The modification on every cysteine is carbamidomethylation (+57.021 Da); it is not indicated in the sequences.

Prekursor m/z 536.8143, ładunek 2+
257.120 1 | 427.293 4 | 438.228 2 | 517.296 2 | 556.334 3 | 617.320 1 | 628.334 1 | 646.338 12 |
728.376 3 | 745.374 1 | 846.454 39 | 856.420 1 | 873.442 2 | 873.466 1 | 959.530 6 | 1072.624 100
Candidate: LIK[Lactyl]EGDVVK, favoured, 75%
Labelled peaks: precursor+ (1072.624), y7+ (846.454), y6+ (646.338), y8+ (959.530), b3+ (427.293), b6+ (728.376), b4+ (556.334), y5+ (517.296), y6-H2O+ (628.334)

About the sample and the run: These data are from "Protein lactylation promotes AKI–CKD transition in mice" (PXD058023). The sample was obtained from Mus musculus. Sample conditions: material: kidney. Proteolysis: trypsin. Recorded on timsTOF Pro. Fragment m/z values are singly charged equivalents where a charge could be assigned, and as recorded otherwise.